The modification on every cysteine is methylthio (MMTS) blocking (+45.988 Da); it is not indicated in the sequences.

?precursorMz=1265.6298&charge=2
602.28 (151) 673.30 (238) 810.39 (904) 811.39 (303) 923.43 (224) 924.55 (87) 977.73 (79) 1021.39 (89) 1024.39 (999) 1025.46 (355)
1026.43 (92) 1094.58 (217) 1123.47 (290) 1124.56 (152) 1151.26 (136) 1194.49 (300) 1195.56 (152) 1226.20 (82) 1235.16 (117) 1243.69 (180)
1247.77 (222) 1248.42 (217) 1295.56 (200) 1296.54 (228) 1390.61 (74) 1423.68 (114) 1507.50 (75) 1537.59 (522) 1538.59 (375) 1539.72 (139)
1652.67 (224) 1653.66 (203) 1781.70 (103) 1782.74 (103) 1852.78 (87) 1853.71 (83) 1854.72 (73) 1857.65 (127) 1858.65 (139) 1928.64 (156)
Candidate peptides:
* TQIFSTAEDNQTAVTIHALQGER - 0.99
Modified residues: none
Calculated mass: 2529.2459 Da
Precursor mass error: -0.4 ppm
Share of listed intensity explained: 83%
Observed mass: 2529.245 Da
Residues whose order the peaks leave open: T1-Q2, F4-S5, L19-R23
Peak assignments:
602.28 (151)[y5] 673.30 (238)[y6] 810.39 (904)[y7] 811.39 (303)[y7 13C] 923.43 (224)[y8] 924.55 (87)[y8 13C] 977.73 (79)[y18++] 1021.39 (89)[b19++ or y19++] 1024.39 (999)[y9] 1025.46 (355)[y9 13C]
1026.43 (92)[?] 1094.58 (217)[y20++] 1123.47 (290)[y10] 1124.56 (152)[y10 13C] 1151.26 (136)[y21++] 1194.49 (300)[y11] 1195.56 (152)[y11 13C] 1226.20 (82)[?] 1235.16 (117)[?] 1243.69 (180)[?]
1247.77 (222)[?] 1248.42 (217)[?] 1295.56 (200)[y12] 1296.54 (228)[?] 1390.61 (74)[b13-NH3] 1423.68 (114)[y13] 1507.50 (75)[?] 1537.59 (522)[y14] 1538.59 (375)[y14 13C] 1539.72 (139)[?]
1652.67 (224)[y15] 1653.66 (203)[y15 13C] 1781.70 (103)[y16] 1782.74 (103)[y16 13C] 1852.78 (87)[y17] 1853.71 (83)[y17 13C] 1854.72 (73)[?] 1857.65 (127)[b17] 1858.65 (139)[b17 13C] 1928.64 (156)[b18]

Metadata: Proteins were subjected to digestion with trypsin. For these measurements the instrument was LTQ Orbitrap Velos. MS2 resolution: low (0.5 m/z tolerance).